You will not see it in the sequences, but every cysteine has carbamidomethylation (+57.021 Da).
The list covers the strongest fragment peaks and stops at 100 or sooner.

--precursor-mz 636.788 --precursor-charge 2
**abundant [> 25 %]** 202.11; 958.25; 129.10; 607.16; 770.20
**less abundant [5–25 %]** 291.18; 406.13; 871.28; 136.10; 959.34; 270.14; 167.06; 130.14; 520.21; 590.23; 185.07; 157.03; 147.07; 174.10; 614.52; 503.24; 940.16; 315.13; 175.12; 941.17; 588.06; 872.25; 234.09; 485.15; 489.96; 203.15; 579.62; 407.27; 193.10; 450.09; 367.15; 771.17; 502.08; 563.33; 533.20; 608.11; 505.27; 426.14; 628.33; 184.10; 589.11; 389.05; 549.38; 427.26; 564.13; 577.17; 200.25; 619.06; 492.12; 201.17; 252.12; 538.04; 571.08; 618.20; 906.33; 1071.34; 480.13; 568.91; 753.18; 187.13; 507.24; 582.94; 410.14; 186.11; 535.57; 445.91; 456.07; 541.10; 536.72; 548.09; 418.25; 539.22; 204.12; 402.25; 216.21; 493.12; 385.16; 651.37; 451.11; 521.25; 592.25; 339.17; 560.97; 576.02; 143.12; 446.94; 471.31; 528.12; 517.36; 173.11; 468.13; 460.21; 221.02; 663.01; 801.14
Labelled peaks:
* 147.07 = y1 +K
* 234.09 = y2 +S
* 291.18 = y3 +G
* 406.13 = y4 +N[Deamidated]
* 520.21 = y5 +N
* 607.16 = y6 +S
* 770.20 = y7 +Y
* 871.28 = y8 +T
* 958.25 = y9 +S
* 202.11 = b2 +SN
* 315.13 = b3 +I
* 402.25 = b4 +S
* 503.24 = b5 +T
* 129.10 = y1-H2O
* 590.23 = y6-NH3
* 184.10 = b2-H2O
* 185.07 = b2-NH3
* 385.16 = b4-NH3
* 485.15 = b5-H2O
* 174.10 = a2
* 136.10 = imm. Y
* 608.11 = y6 iso1
* 771.17 = y7 iso1
* 872.25 = y8 iso1
* 959.34 = y9 iso1
Candidate: SNISTYSNN[Deamidated]GSK (firm)
Mods: deamidation on N9; Molecular formula: C51H81N15O23; Observed mass: 1271.561 Da; Stretches of unproven order: S1-N2

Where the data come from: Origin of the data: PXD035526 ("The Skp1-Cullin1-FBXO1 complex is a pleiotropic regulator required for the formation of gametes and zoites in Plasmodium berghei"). Source organism: Plasmodium berghei anka. The study examines the role of the SKP1/Cullin1/FBXO1 E3 ubiquitin ligase complex across Plasmodium berghei development. These runs are anti-HA co-immunoprecipitations of HA-tagged complex components (for example RBX1, SKP1, FBXO1, FBXL2, CDPK1) from purified gametocytes or ookinetes, compared with untagged wild-type controls, to identify interacting proteins. The sample: strain: ANKA; extract: anti-HA co-immunoprecipitation. Fragment tolerance: 0.5 m/z.